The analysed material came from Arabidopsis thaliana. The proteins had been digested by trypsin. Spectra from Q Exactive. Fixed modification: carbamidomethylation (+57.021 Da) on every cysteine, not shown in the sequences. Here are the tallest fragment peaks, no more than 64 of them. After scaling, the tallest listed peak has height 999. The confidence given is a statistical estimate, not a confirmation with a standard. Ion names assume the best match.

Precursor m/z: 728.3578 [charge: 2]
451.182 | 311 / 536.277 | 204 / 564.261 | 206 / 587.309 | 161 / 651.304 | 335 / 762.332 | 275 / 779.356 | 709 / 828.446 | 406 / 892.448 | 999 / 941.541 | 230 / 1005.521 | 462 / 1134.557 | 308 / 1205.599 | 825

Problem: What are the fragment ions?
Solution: y7 (892.448), y10 (1205.599), y6 (779.356), y8 (1005.521), y7-CH4SO (828.446), y5 (651.304), b4 (451.182), y9 (1134.557), y6-NH3 (762.332), b5 (564.261), y4 (536.277)

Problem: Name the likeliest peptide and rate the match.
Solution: SYAELLQDLM(ox)EK (confidence 0.99)

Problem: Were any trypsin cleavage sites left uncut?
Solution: None.

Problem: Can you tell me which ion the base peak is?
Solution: The peak at m/z 892.448 comes from y7, that is, the last 7 residues (LQDLMEK), charge 1+.

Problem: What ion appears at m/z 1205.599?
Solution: m/z 1205.599 represents y10, namely the last 10 residues (AELLQDLMEK), charge 1+.